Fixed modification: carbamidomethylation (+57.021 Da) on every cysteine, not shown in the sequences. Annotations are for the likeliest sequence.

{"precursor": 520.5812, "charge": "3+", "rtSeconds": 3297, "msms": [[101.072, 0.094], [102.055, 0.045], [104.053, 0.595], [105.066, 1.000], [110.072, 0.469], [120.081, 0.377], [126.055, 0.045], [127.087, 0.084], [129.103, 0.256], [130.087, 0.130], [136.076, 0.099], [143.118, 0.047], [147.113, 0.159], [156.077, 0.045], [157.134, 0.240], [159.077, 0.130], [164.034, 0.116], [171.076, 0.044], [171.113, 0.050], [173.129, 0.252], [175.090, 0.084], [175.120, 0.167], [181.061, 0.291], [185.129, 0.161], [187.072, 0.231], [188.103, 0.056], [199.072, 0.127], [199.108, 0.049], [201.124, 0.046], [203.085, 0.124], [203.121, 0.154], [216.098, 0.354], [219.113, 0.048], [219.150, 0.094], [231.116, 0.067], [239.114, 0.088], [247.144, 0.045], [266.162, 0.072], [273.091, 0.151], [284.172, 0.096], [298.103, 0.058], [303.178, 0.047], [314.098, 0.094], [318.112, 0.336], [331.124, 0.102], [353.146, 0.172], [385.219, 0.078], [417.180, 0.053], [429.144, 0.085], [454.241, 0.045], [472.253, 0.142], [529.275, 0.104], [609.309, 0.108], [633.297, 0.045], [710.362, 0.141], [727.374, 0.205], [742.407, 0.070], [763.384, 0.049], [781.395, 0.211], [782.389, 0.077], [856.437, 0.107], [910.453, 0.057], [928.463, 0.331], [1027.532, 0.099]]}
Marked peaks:
y1 +K 147.113
y2 +H 284.172
y3 +T 385.219
y4 +S 472.253
y5 +H 609.309
y6 +T 710.362
y7 +A 781.395
y8 +F 928.463
y9 +V 1027.532
b2 +SQ 216.098
b3 +D 331.124
y1-H2O 129.103
y1-NH3 130.087
y2-H2O 266.162
y4-H2O 454.241
y7-H2O 763.384
y8-H2O 910.453
b2-NH3 199.072
b3-NH3 314.098
a2 188.103
int(DAM) 318.112
int(DAMV) 417.180
imm(Q) 101.072
imm(M) 104.053
imm(H) 110.072
imm(F) 120.081
Putative peptide: SQDAMVFATHSTHK 99%
Modifications: none; Chemical formula: C66H102N20O22S; Mass error: +1.2 ppm; Explained intensity: 48%; Backbone bonds with an ion: 11 of 13; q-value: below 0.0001; Protein: Orn/Lys/Arg decarboxylase, major domain protein (L490_0597, A0ABR4RLS0); Organism: Bordetella bronchiseptica; Observed mass: 1558.722 Da; Stretches of unproven order: S1-Q2, A4-M5

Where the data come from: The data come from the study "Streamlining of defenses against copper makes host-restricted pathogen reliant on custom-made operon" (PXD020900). Material from Bordetella bronchiseptica was analysed. Sample conditions: material: cells; medium: Stainer-Scholte medium. Cleaved with trypsin. Tandem mass spectra were obtained on Q Exactive.